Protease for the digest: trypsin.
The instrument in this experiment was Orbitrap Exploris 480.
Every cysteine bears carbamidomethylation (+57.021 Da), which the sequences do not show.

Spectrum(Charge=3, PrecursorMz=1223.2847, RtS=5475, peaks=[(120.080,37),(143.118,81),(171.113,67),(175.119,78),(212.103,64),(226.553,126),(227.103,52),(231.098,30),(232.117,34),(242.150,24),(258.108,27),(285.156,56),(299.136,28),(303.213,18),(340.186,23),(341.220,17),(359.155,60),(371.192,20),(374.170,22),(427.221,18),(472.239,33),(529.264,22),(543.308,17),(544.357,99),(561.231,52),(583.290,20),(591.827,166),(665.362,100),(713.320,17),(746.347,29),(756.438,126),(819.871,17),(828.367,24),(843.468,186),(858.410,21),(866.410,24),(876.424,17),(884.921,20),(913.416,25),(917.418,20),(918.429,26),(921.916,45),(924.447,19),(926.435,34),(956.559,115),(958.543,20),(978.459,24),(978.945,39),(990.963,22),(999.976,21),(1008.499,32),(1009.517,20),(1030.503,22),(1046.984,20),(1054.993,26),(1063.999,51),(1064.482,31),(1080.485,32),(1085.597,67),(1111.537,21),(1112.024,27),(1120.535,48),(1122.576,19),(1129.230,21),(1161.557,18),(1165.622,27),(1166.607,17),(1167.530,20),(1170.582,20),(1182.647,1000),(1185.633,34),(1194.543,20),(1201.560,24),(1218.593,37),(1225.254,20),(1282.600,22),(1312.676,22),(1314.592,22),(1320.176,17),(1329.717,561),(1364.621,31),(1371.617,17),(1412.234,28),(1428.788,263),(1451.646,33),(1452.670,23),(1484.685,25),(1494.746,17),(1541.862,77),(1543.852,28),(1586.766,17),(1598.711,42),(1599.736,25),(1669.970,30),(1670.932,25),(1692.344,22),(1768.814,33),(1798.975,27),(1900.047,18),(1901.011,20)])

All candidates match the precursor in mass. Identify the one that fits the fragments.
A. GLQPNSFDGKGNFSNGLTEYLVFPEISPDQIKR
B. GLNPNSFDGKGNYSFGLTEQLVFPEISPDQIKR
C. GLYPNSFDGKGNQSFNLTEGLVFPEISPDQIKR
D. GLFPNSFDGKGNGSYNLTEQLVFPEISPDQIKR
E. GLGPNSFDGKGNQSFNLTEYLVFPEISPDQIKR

B fits best. b and y ions with a match: 18 for A, 32 for B, 17 for C, 23 for D and 19 for E.

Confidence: 99%
What each peak is:
120.080  imm(F)
143.118  a2
171.113  b2
175.119  y1
212.103  int. NP
227.103  int. PE
231.098  int. TE
242.150  int. QL
258.108  int. EQ
285.156  b3
299.136  int. PNS
303.213  y2
340.186  int. PEI
341.220  int. QLV
359.155  int. TEQ
371.192  int. EQL
374.170  int. FPE
427.221  int. PEIS
472.239  int. LTEQ
543.308  y9²⁺
544.357  y4
561.231  int. PNSFD
583.290  b6
591.827  y10²⁺
665.362  y11²⁺
713.320  b7-NH3
756.438  y6
819.871  b16-NH3²⁺
828.367  b16²⁺
843.468  y7
884.921  b17²⁺
926.435  b18-H2O²⁺
956.559  y8
990.963  b19-H2O²⁺
999.976  b19²⁺
1030.503  b10
1054.993  b20-H2O²⁺
1063.999  b20²⁺
1085.597  y9
1111.537  b21-H2O²⁺
1112.024  b21-NH3²⁺
1120.535  b21²⁺
1161.557  b22-NH3²⁺
1165.622  y10-NH3
1182.647  y10
1201.560  b12
1312.676  y11-NH3
1329.717  y11
1364.621  b13
1412.234  y25²⁺
1428.788  y12
1451.646  b14
1541.862  y13
1598.711  b15
1692.344  y30²⁺
1768.814  b17
1798.975  y15
1900.047  y16